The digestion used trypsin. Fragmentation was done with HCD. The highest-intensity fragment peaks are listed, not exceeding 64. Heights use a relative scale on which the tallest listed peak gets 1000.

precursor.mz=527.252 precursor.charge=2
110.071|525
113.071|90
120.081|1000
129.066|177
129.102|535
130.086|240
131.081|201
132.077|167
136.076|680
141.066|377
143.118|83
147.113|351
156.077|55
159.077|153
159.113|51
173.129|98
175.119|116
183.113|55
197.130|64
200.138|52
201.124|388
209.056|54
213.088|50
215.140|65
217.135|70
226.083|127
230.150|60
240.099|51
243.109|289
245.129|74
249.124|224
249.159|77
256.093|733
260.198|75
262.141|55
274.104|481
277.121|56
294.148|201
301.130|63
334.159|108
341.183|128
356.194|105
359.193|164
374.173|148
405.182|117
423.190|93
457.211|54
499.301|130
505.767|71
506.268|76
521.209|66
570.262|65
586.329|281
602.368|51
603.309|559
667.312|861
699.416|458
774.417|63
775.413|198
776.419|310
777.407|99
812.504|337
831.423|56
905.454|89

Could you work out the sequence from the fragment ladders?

The precursor m/z of 527.252 at charge 2+ translates to a neutral mass of 1052.489 Da.

y series, reading in from the C-terminus, initial value water plus a proton (19.018):
y1 147.113: +128.095 = K
y2 294.148: +147.035 = M(+15.99)
y3 423.190: +129.042 = E
y4 570.262: +147.072 = F
y5 667.312: +97.050 = P
Subtracting the last y ion from MH+: 386.18 = an unassigned stretch

With a proton (1.007) as the starting point, the b ladder from the N-terminus reads:
b2 159.077: +158.070 = a gap (could be A + S, or G + T, in either order)
b3 274.104: +115.027 = D

Between the cleavages of b 274.104 and y 667.312, by the precursor mass: 113.09 = L/I

From these steps alone: <158.070>DLPFEM(ox)K. Each L may be isoleucine.

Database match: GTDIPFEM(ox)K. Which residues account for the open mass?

158.070 Da is GT, whose residues add up to 158.069.
Its calculated mass is 1052.485 Da, and the precursor gives 1052.489.

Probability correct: 0.99
Peaks accounted for: y1 at 147.113 | y2 at 294.148 | y3 at 423.190 | y4 at 570.262 | y5 at 667.312 | y5²⁺ at 334.159 | b2 at 159.077 | b3 at 274.104 | y1-H2O at 129.102 | y1-NH3 at 130.086 | y2-CH4SO at 230.150 | y2-NH3 at 277.121 | y3-CH4SO at 359.193 | y3-H2O at 405.182 | y7-CH4SO at 831.423 | b2-H2O at 141.066 | b3-H2O at 256.093 | a2 at 131.081 | PFE internal at 374.173 | PFEM(ox) internal at 521.209 | immonium F at 120.081
Another precursor seems to contribute: NQILSPINR/2 at m/z 527.81, with y1 at 175.119 | b2 at 243.109 | b3 at 356.194 | y4 at 499.301 | y5 at 586.329 | y6 at 699.416 | y7 at 812.504